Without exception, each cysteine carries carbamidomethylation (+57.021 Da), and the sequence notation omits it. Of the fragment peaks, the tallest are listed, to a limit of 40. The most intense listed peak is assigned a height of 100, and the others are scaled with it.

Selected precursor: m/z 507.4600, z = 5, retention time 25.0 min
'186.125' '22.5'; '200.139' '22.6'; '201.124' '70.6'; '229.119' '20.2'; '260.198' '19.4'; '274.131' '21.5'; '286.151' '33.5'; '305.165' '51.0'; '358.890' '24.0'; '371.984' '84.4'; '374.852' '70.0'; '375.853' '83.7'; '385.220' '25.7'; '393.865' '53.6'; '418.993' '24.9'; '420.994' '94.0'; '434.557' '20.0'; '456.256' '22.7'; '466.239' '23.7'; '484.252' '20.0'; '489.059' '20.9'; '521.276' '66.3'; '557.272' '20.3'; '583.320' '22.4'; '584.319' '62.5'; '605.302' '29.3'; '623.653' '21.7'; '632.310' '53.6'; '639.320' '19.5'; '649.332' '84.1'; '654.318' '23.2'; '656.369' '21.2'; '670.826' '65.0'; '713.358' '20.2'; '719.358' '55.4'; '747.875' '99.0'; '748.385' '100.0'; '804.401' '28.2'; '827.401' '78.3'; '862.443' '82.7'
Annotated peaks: a2 = 201.124; b2 = 229.119; y2 = 260.198; int(ER) = 286.151; b3 = 385.220; int(RPTT) = 456.256; int(ERPT) = 484.252; y4 = 521.276; b5 = 583.320; y5-17 = 632.310; y5 = 649.332; y11(2+) = 670.826; y12(2+) = 719.358; y13(2+) = 747.875; y14(2+) = 804.401; b15-18(2+) = 827.401; y7 = 862.443
Plausible peptides:
* VERPTTQNLGPHGFHNVQCTIK (near certain)
PTMs: only the fixed ones; Mass error: -0.8 ppm; Matched intensity: 48%; Specificity: one end was not made by the enzyme; Residues the ladder does not order: V1-E2, P4-T5, T6-N8, H12-H15, N16-V17, C19-T20, I21-K22

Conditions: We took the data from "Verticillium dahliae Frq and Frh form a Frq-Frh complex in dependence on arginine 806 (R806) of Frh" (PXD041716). The biological source of the sample is Verticillium dahliae JR2. Sample details: strain: JR2; material: mycelium; medium: simulated xylem medium (liquid); time: 2 days. The proteins had been digested by trypsin. The peptide ions were fragmented by HCD; the mass spectrometer was Q Exactive HF.